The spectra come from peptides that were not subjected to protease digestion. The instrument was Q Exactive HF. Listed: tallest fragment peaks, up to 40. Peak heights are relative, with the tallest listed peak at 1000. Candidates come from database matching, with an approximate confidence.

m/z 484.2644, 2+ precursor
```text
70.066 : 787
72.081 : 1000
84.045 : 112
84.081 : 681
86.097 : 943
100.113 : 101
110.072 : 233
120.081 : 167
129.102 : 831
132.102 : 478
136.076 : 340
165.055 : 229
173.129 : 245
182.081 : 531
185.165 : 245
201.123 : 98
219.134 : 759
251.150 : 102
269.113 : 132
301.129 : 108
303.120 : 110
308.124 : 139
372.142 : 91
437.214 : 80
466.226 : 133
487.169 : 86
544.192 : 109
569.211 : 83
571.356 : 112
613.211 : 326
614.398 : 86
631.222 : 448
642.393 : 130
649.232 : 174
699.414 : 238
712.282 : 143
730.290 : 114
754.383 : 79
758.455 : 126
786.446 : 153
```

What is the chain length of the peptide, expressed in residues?
Peptide length = 9 residues.

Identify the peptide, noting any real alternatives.
RVLTTAGSY
Assignment confidence: highly likely

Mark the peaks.
72.081 V immonium; 86.097 L/I immonium; 136.076 Y immonium; 182.081 y1; 269.113 y2; 308.124 y3-H2O; 571.356 b5; 614.398 a6; 642.393 b6; 699.414 b7; 758.455 a8; 786.446 b8

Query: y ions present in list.
y1 and y2.

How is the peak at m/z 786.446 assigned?
The signal at m/z 786.446 is annotated b8: the first 8 residues (RVLTTAGS), charge 1+.

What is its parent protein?
AP-1 complex subunit gamma-1 (AP1G1, O43747), residues 424 to 432.